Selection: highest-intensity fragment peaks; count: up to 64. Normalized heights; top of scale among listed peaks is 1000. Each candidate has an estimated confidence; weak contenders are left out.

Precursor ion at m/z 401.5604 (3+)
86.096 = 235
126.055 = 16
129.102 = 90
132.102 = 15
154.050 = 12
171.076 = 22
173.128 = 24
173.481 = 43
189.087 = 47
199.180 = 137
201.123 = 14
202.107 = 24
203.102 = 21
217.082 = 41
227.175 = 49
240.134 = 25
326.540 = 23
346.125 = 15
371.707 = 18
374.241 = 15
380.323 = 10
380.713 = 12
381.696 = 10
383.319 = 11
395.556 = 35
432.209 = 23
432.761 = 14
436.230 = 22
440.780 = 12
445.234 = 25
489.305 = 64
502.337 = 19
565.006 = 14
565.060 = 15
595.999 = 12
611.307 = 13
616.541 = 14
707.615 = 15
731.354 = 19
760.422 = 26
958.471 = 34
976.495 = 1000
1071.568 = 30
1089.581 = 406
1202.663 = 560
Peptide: LLSEEEKKNL
Match confidence: confident
Modified residues: none
Bond coverage: 7 of 9
Protein match: Dual specificity protein kinase TTK (TTK, P33981)
Organism: Homo sapiens
Observed mass: 1201.659 Da
Order not fixed by the main ion series: K8-N9
Annotation: 132.10 y(1)+ | 374.24 y(3)+ | 502.34 y(4)+ | 760.42 y(6)+ | 380.71 y(6)++ | 445.23 y(7)++ | 976.50 y(8)+ | 1089.58 y(9)+ | 227.18 b(2)+ | 1071.57 b(9)+ | 371.71 y(6)-H2O++ | 436.23 y(7)-H2O++ | 199.18 a(2)+ | 395.56 p-H2O+++ | 1202.66 p+ | 173.13 internal LS-CO | 189.09 internal SE-CO | 201.12 internal LS | 217.08 internal SE | 346.13 internal SEE | 86.10 imm(L/I)

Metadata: The sample is from Homo sapiens. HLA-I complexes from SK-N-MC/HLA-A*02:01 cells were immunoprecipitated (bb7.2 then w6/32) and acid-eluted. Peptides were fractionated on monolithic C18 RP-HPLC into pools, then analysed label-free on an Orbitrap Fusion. Protease: none. Instrument used: Orbitrap Fusion.